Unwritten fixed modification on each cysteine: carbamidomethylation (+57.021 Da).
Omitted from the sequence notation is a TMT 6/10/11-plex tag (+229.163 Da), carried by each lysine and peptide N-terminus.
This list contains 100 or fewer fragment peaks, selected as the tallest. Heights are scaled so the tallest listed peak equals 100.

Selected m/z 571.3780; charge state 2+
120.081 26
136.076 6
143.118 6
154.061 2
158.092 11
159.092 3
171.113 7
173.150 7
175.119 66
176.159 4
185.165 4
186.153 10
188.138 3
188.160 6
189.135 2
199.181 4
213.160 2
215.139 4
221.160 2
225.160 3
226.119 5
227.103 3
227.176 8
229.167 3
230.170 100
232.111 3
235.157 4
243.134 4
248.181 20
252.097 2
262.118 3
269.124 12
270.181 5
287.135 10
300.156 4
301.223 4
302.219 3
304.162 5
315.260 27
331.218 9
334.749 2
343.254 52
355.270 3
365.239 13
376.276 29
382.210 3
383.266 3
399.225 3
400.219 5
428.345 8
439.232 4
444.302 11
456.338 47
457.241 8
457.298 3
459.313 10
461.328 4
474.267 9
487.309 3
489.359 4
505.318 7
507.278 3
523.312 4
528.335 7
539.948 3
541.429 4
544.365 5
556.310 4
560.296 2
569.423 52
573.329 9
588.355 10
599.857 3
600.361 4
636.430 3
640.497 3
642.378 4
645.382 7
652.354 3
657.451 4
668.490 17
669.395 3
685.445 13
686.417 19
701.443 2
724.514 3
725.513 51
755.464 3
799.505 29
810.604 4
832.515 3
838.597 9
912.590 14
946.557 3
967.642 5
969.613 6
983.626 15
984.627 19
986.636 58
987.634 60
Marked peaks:
ion	m/z
cleaved tag	230.170
y1	175.119
b1	343.254
b3	569.423
b5	725.513
b2	456.338
y7	799.505
a1	315.260
y6	686.417
b4	668.490
y1-NH3	158.092
y2-NH3	287.135
y4	474.267
b6	838.597
int IL	227.176
a2	428.345
y4-NH3	457.241
int GL	171.113
int GL-CO	143.118
y3-NH3	400.219
y2	304.162
int LVG	270.181
b7	967.642
int IL-CO	199.181
int LE	243.134
a6	810.604
a3	541.429
y5-NH3	556.310
int LV-CO	185.165
int GLE	300.156
int LE-CO	215.139
int ILVG	383.266
y6-NH3	669.395
int VGLE	399.225
a4	640.497
int LV	213.160
Suggested sequence: LILVGLER (near certain)
Modifications: only the fixed ones
Elemental formula: C50[13C]4H97N12[15N]O13
Theoretical neutral mass: 1140.7433 Da
Precursor error: -1.7 ppm
Share of listed intensity explained: 54%
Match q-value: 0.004
From protein: Collagen alpha-3(VI) chain (COL6A3, P12111)
Residues: 1977-1984
Measured neutral mass: 1140.741 Da

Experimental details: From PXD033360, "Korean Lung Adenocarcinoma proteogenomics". Sample source (organism): Homo sapiens. Experimental condition: material: lung tissue; clinical group: never-smoker lung adenocarcinoma without EGFR or ALK alteration; extract: tryptic peptides, high-pH reversed-phase fraction, global proteome; fraction: 2. Protease used: trypsin. Instrument: Q Exactive; fragmentation: HCD.